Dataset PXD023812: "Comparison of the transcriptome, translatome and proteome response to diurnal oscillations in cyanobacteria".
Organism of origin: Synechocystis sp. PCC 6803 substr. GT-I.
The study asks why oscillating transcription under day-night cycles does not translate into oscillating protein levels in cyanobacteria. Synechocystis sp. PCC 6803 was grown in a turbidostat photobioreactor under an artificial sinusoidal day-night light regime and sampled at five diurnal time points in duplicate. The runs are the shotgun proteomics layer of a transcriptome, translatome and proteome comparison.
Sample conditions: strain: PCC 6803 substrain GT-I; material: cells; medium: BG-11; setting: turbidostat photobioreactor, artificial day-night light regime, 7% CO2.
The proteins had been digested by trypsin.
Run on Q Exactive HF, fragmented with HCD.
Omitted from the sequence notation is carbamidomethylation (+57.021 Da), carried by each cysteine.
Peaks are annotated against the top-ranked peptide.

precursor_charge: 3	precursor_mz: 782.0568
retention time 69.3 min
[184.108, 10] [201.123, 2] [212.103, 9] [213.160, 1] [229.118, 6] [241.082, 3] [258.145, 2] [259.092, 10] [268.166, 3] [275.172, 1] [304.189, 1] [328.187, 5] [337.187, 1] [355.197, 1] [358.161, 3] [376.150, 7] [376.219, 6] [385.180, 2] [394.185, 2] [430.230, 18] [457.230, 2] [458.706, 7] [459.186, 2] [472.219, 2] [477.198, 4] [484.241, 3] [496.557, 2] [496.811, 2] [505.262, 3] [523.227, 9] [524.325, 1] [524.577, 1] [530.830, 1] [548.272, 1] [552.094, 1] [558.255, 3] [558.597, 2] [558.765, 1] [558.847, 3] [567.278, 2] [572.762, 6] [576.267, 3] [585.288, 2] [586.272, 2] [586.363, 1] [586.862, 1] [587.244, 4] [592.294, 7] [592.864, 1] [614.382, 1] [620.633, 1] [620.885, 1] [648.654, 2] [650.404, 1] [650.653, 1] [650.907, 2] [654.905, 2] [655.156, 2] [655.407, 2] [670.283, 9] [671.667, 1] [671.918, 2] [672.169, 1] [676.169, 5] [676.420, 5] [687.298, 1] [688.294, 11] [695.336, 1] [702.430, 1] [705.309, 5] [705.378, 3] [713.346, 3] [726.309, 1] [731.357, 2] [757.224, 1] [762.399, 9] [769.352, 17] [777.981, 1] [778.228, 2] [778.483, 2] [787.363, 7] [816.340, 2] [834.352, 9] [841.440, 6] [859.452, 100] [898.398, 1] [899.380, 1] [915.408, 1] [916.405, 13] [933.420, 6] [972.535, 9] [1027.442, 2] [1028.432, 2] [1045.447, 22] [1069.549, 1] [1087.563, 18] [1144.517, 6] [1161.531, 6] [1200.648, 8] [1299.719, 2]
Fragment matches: 275.172 is y2 +QK, 376.219 is y3 +T, 505.262 is y4 +E, 592.294 is y5 +S, 705.378 is y6 +L, 762.399 is y7 +G, 859.452 is y8 +P, 430.230 is y8^2, 972.535 is y9 +I, 1087.563 is y10 +D, 1200.648 is y11 +L, 1299.719 is y12 +V, 212.103 is b2 +[Delta:H(2)C(2)]-NA, 472.219 is b4 +PY, 587.244 is b5 +D, 688.294 is b6 +T, 787.363 is b7 +V, 916.405 is b8 +E, 1045.447 is b9 +E, 1144.517 is b10 +V, 258.145 is y2-NH3, 841.440 is y8-H2O, 1069.549 is y10-H2O, 670.283 is b6-H2O, 769.352 is b7-H2O, 898.398 is b8-H2O, 899.380 is b8-NH3, 1027.442 is b9-H2O, 184.108 is a2, 201.123 is TV internal, 213.160 is VL internal, 229.118 is VE internal, 241.082 is EE-H2O internal, 259.092 is EE internal, 268.166 is IPG internal, 328.187 is VLD internal, 355.197 is PGLS internal, 358.161 is VEE internal, 376.150 is PYD internal, 457.230 is VEEV internal, 477.198 is PYDT internal, 484.241 is PGLSE internal, 576.267 is PYDTV internal, 585.288 is PGLSET internal, 705.309 is PYDTVE internal
Top hit: [Delta:H(2)C(2)]-NAPYDTVEEVLDIPGLSETQK
Confidence in the match: fairly confident, 85%
Also possible: something unlisted - doubtful, 15%
Modifications: an acetaldehyde adduct on the N-terminus | Error: +0.2 ppm | Explained intensity: 74% | Bonds covered: 17 of 20 | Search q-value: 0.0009 | Protein: Photosystem II extrinsic protein U (psbU, Q55332) | Residues: 80-100